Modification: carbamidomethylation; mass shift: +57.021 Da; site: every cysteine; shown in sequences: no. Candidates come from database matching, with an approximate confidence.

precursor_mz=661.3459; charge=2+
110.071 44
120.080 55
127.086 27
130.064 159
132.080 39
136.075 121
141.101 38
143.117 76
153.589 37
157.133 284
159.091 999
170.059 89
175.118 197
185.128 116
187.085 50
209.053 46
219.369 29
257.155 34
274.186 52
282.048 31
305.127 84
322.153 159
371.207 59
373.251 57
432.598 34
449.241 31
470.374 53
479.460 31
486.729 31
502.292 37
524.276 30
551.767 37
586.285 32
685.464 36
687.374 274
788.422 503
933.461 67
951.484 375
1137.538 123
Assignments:
y1	175.118
y2	274.186
y3	373.251
y4	502.292
y6	687.374
y7	788.422
y8	951.484
b2	185.128
b3	371.207
a2	157.133
imm Y	136.075
imm W	159.091
Call: ALWYTGQEVVR (confidence 99%)
Molecular formula: C61H92N16O17
Share of listed intensity explained: 67%
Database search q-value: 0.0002
Residues the ladder does not order: A1-L2, G6-Q7

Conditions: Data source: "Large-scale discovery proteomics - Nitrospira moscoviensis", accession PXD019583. Species: Nitrospira moscoviensis. The sample: run type: fraction series; strain: M-1; genome: NZ_CP011801.1; material: cells; medium: NOB mineral salts medium with nitrite; setting: membrane bioreactor, steady state; extract: soluble protein fraction, high pH reversed-phase fractionated; fraction: high pH fraction 5. Enzymatic digestion was performed using trypsin. Instrument | Q Exactive.